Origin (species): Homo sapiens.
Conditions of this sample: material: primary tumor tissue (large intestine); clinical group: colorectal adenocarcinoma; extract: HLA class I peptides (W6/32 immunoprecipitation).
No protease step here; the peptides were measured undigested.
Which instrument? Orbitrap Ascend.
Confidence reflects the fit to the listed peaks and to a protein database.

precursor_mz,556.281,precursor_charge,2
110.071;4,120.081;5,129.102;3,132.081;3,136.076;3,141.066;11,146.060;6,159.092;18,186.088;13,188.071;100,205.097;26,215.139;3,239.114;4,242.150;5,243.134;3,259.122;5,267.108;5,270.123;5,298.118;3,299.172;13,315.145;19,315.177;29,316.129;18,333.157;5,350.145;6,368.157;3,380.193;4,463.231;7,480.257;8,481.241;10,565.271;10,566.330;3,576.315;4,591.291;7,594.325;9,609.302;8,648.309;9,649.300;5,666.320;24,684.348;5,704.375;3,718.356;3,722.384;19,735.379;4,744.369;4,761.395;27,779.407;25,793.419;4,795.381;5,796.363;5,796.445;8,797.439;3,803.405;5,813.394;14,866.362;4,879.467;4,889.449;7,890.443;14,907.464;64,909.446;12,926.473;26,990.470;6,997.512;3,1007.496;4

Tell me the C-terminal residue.
W (tryptophan).

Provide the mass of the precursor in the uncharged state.
Evaluating 2 × (m/z − 1.00728) gives 1110.547 Da.

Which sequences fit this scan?
NAIEHTLQW
Match probability: 0.99
Competing matches: none close

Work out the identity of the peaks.
205.10 y1 | 333.16 y2 | 684.35 y5 | 813.39 y6 | 926.47 y7 | 997.51 y8 | 186.09 b2 | 299.17 b3 | 565.27 b5 | 666.32 b6 | 779.41 b7 | 907.46 b8 | 315.15 y2-H2O | 316.13 y2-NH3 | 795.38 y6-H2O | 796.36 y6-NH3 | 909.45 y7-NH3 | 648.31 b6-H2O | 649.30 b6-NH3 | 761.40 b7-H2O | 889.45 b8-H2O | 890.44 b8-NH3 | 879.47 a8 | 215.14 internal-TL | 239.11 internal-HT | 242.15 internal-LQ | 243.13 internal-IE | 267.11 internal-EH | 350.15 internal-EHT-H2O | 368.16 internal-EHT | 380.19 internal-IEH | 480.26 internal-HTLQ | 481.24 internal-IEHT | 110.07 Imm-H | 159.09 Imm-W

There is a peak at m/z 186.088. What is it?
For m/z 186.088, the assignment is b2: the first 2 residues (NA), charge 1+.

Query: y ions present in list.
y1, y2, y5, y6, y7 and y8.

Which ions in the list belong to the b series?
b2, b3, b5, b6, b7 and b8.

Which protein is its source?
Ubiquitin-like modifier-activating enzyme 1 (UBA1, P22314), residues 639 to 647.